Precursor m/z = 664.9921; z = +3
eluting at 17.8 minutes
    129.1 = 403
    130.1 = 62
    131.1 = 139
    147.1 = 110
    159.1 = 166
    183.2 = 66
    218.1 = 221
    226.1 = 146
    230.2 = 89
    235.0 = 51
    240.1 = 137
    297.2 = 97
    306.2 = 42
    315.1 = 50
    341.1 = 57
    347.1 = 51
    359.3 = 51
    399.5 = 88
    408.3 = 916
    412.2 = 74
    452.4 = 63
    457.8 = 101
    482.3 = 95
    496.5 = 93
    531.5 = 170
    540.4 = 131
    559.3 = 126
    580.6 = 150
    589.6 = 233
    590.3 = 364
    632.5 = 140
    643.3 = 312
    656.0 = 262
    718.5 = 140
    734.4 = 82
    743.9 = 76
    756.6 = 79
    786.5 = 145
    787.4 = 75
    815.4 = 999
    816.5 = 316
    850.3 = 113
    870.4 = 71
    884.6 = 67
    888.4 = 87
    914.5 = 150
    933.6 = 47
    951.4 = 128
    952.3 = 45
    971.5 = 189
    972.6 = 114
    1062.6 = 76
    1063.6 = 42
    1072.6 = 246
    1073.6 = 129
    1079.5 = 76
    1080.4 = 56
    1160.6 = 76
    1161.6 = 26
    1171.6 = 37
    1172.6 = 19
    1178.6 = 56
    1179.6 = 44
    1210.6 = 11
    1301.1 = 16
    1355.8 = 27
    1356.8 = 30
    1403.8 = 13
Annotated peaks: no assignments
Proposed peptide: unknown

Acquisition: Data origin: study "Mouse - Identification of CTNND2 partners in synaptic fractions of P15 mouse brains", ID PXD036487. The sample comes from Mus musculus. The sample: strain: Swiss; material: brain synaptic membrane fraction; time: postnatal day 15. The sample was digested using trypsin. Recorded with HCD fragmentation (instrument: Orbitrap Fusion). Fragments were measured at unit resolution, so match them within 0.5 m/z.